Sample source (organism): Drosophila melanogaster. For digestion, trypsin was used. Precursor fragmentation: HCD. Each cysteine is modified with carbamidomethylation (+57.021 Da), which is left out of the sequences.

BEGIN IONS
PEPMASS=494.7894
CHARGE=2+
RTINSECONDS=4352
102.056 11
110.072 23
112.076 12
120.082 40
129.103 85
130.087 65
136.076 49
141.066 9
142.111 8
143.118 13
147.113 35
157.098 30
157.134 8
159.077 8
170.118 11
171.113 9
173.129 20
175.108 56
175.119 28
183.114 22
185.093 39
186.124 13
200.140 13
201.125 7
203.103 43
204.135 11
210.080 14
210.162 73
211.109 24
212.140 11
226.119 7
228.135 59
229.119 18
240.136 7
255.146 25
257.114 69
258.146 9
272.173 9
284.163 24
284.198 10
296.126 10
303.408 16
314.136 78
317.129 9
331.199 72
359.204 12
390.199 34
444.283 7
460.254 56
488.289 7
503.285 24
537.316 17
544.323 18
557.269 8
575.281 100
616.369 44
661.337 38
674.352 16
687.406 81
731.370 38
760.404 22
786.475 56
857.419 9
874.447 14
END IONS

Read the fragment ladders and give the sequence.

The precursor has m/z 494.7894 and charge 2+, which gives a neutral mass of 987.564 Da.

Beginning at water plus a proton (19.018), read the y ions from the C-terminus:
y1 147.113: +128.095 = K
y3 390.199: +243.086 = a gap, perhaps D + Q, or E + N, or G + W
y4 503.285: +113.086 = L/I
y5 616.369: +113.084 = L/I
y6 687.406: +71.037 = A
y7 786.475: +99.069 = V
Going from the last y ion to the whole peptide (MH+): 202.10 = a gap, perhaps A + M, or T + T

These singly charged ions give only part of the sequence: <gap 202.10>VALL<gap 243.086>K. L is written for L/I.

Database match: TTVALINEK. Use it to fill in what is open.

TT accounts for the 202.10 gap (calc. 202.095).
NE accounts for the 243.086 gap (calc. 243.086).
Whole peptide: calculated 987.560 Da, measured 987.564.

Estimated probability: 99%
Explained peaks:
102.06,immonium E
129.10,y1-18
130.09,y1-17
147.11,y1
175.11,a2
185.09,b2-18
203.10,b2
258.15,y2-18
284.16,b3-18
284.20,internal VAL
390.20,y3
503.29,y4
616.37,y5
687.41,y6
786.48,y7